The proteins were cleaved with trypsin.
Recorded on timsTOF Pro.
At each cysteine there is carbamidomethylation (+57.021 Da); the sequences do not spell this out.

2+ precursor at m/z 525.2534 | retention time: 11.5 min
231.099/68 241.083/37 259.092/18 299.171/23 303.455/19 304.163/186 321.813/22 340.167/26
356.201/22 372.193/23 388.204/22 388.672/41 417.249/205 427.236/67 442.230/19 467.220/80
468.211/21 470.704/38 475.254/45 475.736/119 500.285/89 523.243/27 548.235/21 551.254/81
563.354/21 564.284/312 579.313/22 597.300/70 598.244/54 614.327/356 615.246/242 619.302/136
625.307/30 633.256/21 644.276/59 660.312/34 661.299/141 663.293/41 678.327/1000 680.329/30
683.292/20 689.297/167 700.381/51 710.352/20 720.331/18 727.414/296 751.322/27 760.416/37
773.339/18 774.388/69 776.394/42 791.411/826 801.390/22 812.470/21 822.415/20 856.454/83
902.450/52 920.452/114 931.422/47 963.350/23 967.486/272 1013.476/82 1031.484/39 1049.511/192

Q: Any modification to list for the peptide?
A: Yes, the peptide bears oxidation on M5.

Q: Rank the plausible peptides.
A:
- EELNM[+15.9949]IER, probability 99%

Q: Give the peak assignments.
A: 231.099 is a2, 241.083 is b2-H2O, 259.092 is b2, 304.163 is y2, 417.249 is y3, 468.211 is b4-H2O, 500.285 is y4-CH4SO, 564.284 is y4, 614.327 is y5-CH4SO, 615.246 is b5-H2O, 633.256 is b5, 660.312 is y5-H2O, 661.299 is y5-NH3, 678.327 is y5, 727.414 is y6-CH4SO, 774.388 is y6-NH3, 791.411 is y6, 856.454 is y7-CH4SO, 902.450 is y7-H2O, 920.452 is y7